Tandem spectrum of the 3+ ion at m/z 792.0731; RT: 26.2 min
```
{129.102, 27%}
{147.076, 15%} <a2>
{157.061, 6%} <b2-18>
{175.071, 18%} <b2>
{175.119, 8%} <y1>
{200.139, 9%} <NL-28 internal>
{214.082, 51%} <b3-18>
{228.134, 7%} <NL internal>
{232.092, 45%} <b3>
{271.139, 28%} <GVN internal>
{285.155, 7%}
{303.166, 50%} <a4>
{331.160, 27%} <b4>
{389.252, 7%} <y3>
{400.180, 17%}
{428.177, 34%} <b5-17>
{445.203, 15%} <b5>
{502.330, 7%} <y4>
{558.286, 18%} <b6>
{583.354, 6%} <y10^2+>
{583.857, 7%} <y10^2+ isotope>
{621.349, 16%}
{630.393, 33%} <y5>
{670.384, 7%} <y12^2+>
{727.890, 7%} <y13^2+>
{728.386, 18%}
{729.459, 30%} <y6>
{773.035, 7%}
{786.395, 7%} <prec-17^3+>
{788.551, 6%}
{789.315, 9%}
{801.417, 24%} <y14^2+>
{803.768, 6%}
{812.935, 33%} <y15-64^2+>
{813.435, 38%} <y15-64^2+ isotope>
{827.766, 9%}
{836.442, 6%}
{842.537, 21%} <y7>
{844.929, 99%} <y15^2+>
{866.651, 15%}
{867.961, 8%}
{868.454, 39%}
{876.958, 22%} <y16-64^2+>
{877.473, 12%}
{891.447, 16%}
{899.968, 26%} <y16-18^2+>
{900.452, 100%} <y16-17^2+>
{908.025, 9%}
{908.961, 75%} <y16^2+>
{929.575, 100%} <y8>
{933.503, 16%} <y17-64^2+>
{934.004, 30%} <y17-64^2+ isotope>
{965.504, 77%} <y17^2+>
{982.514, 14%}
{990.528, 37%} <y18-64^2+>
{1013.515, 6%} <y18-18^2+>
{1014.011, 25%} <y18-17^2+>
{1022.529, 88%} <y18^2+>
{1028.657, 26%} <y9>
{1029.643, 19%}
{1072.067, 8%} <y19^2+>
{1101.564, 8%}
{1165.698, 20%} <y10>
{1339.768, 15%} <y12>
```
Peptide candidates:
1) SSGVNLQSM[Oxidation]DSSHVSLVQLTLR [very high]
Modified residues: oxidation on M9
Monoisotopic mass: 2373.1958 Da
Matched intensity: 83%
Bond coverage: 18 of 21
From protein: Proliferating cell nuclear antigen (PCNA, P12004)
Residues: 32-53
Order taken from the database: T20-L21

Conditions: The sample is from Homo sapiens. Sample details: run type: fraction series; strain: HEK293; material: cells; fraction: 18. Dissociation method: HCD.